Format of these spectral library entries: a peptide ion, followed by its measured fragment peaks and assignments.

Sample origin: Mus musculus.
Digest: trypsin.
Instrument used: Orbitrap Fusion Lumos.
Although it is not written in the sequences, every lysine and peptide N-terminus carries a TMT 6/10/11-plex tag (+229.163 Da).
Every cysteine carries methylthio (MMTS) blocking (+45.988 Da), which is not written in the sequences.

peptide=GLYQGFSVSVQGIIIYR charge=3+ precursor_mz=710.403
101.071[8] <Imm-Q>,120.081[90] <Imm-F>,136.075[15] <Imm-Y>,159.113[25] <internal SV-CO>,175.119[26] <y1+>
177.102[7],178.322[22],186.087[6] <internal QG>,187.107[13] <internal SV>,217.097[11] <internal FS-H2O>
218.117[9],230.170[31] <whole tag>,235.107[11] <internal FS>,248.180[10],256.129[18]
274.118[13],284.196[8] <internal GII>,299.171[10] <internal QGI>,315.134[12],321.156[12] <y2-NH3+>
338.182[18] <y2+>,346.202[11],372.281[7] <a2+>,374.713[18],376.275[25]
400.275[31] <b2+>,422.755[8],430.161[9],451.266[17] <y3+>,482.758[8]
491.764[8],505.318[6],563.339[50] <b3+>,580.365[11],643.355[13]
646.861[8],660.863[9],663.402[9] <a4+>,675.353[6],677.435[12] <y5+>
678.874[6],691.397[54] <b4+>,701.886[6],702.378[11],731.392[8] <b5-NH3+>
734.455[75] <y6+>,748.419[100] <b5+>,761.907[6],768.405[10],845.489[16] <y7-NH3+>
859.480[7],862.513[71] <y7+>,867.492[22] <a6+>,895.487[40] <b6+>,961.582[26] <y8+>
964.508[42] <b7-H2O+>,982.518[37] <b7+>,1048.614[67] <y9+>,1081.587[8] <b8+>,1147.681[11] <y10+>
1150.608[18] <b9-H2O+>,1168.619[10] <b9+>,1234.713[11] <y11+>,1235.719[12] <y11+ isotope>
Estimated confidence: near certain

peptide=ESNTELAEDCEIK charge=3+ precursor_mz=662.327
102.055[7] <Imm-E>,122.009[2],157.133[2] <internal LA-CO>,173.092[3] <internal AE-CO>,185.128[3] <internal LA>
197.128[2],199.071[2],201.087[7] <internal AE>,227.066[3] <internal ED-H2O>,230.170[9] <whole tag>
237.036[4] <internal DC-CO>,245.077[4] <internal ED>,251.052[1] <internal CE-CO>,262.020[2],265.031[2] <internal DC>
279.047[4] <internal CE>,314.171[2] <internal ELA>,316.114[7] <internal AED>,322.166[8],331.171[3]
359.213[3] <b1+>,359.249[1] <y1-NH3+>,375.273[2],376.064[2] <internal EDC-H2O>,376.276[69] <y1+>
386.688[18],387.179[2],394.074[3] <internal EDC>,395.693[7],429.198[2] <internal LAED>
443.230[2],446.245[3] <b2+>,452.235[9],487.754[4],488.357[2]
489.360[46] <y2+>,560.288[11] <b3+>,600.392[4] <y3-H2O+>,617.309[2],618.403[19] <y3+>
633.341[4],643.325[9] <b4-H2O+>,746.352[2],749.389[1] <y4-H2O+>,762.384[10] <a5+>
767.400[25] <y4+>,772.368[5] <b5-H2O+>,773.354[2] <b5-NH3+>,789.377[3],790.378[100] <b5+>
864.416[2] <y5-H2O+>,875.467[4] <a6+>,882.426[23] <y5+>,885.452[1] <b6-H2O+>,902.464[1]
903.462[35] <b6+>,946.504[1] <a7+>,974.499[17] <b7+>,993.459[4] <y6-H2O+>,1011.469[12] <y6+>
1082.506[7] <y7+>,1103.542[5] <b8+>,1218.569[5] <b9+>,1496.608[2] <b11+>
Estimated confidence: near certain

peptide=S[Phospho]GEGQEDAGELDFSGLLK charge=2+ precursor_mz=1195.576
120.081[12] <Imm-F>,138.055[38],168.065[14],173.149[20],175.119[10]
175.156[14],176.159[30],178.326[60],186.076[8],187.071[6]
188.159[7],197.128[8],199.071[7],199.107[6],204.086[13]
213.087[10],227.102[9],230.170[100] <whole tag>,241.082[9],245.077[6]
248.181[7],258.108[7] <internal AGE>,259.092[6],299.191[21],317.202[6]
356.109[7],356.145[5],366.141[6],376.276[83] <y1+>,397.169[10] <b1+>
457.262[6],485.256[8] <b3-H3PO4+>,489.360[30] <y2+>,503.267[9],523.344[12]
583.232[7] <b3+>,594.317[6],602.445[9] <y3+>,633.247[7],652.389[9]
659.466[20] <y4+>,688.347[13],746.497[21] <y5+>,768.314[6] <b5+>,771.385[6]
781.450[6],817.389[7],893.565[33] <y6+>,897.358[5] <b6+>,914.405[28] <b7-H3PO4+>
932.416[9],985.444[7] <b8-H3PO4+>,1008.595[12] <y7+>,1012.384[8] <b7+>,1022.543[5]
1121.678[8] <y8+>,1138.090[22],1147.094[100],1156.100[43],1171.507[7] <b10-H3PO4+>
1308.747[8],1378.776[11] <y11+>,1399.616[7] <b12-H3PO4+>,1400.621[8] <b12-H3PO4+ isotope>
Estimated confidence: near certain

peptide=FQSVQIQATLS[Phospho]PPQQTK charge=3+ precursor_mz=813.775
101.071[7] <Imm-Q>,120.081[6] <Imm-F>,139.087[7],167.081[17],175.119[4]
195.076[8],197.128[4],226.118[7] <internal PQ>,230.170[33] <whole tag>,242.150[10] <internal QI>
252.171[10],264.134[13],280.166[7],283.140[5],337.197[9]
346.202[5],363.203[4],376.276[34] <y1+>,377.239[7] <b1+>,407.237[4] <y5-NH3++>
410.232[7],415.750[14] <y5++>,464.277[52] <y6++>,466.774[6],477.324[28] <y2+>
498.788[6] <y7-H3PO4++>,505.297[13] <b2+>,523.344[6],555.330[5] <y8-H3PO4++>,574.319[10] <b3-H2O+>
588.356[6] <y3-NH3+>,592.330[29] <b3+>,605.382[26] <y3+>,652.387[6],663.403[8] <a4+>
673.385[6] <b4-H2O+>,691.398[46] <b4+>,708.425[4],716.415[9] <y4-NH3+>,733.440[21] <y4+>
733.922[5],742.429[7],747.921[4],775.445[4],780.446[5]
781.442[6],791.461[8] <a5+>,795.457[4],819.456[100] <b5+>,830.493[83] <y5+>
904.545[4] <a6+>,927.546[21] <y6+>,932.540[39] <b6+>,996.567[12] <y7-H3PO4+>,1024.560[6]
1060.599[27] <b7+>,1109.652[12] <y8-H3PO4+>,1131.635[16] <b8+>,1210.701[4] <y9-H3PO4+>,1214.672[6] <b9-H2O+>
1232.683[8] <b9+>,1281.736[7] <y10-H3PO4+>,1414.788[6] <b11-H3PO4+>,1415.791[8] <b11-H3PO4+ isotope>
Estimated confidence: near certain